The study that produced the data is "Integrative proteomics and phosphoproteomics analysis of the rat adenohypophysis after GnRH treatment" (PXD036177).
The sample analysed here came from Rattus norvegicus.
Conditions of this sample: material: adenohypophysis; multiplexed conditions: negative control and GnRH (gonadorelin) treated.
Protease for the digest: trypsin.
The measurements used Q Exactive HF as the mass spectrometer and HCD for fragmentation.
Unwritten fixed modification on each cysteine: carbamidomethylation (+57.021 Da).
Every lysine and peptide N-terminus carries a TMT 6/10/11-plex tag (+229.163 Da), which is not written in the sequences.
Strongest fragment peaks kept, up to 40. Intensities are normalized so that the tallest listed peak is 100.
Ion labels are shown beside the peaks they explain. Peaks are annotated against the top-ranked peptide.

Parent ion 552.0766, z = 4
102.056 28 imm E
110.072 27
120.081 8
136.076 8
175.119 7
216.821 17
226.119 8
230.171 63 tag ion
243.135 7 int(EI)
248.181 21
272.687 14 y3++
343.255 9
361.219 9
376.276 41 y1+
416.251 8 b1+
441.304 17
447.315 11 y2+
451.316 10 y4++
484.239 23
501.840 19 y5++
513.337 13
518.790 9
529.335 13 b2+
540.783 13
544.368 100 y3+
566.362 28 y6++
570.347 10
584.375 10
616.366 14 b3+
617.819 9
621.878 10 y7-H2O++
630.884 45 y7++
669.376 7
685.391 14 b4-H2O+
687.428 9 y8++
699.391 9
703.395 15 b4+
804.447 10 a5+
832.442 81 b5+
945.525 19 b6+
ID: WLSSEIEETKPAK
Estimated confidence: near certain
Formula: C92[13C]12H168N19[15N]3O29
Mass error: +5.1 ppm
Share of listed intensity explained: 71%
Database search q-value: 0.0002
Protein's organism: Rattus norvegicus
Precursor neutral mass: 2204.277 Da
Stretches of unproven order: none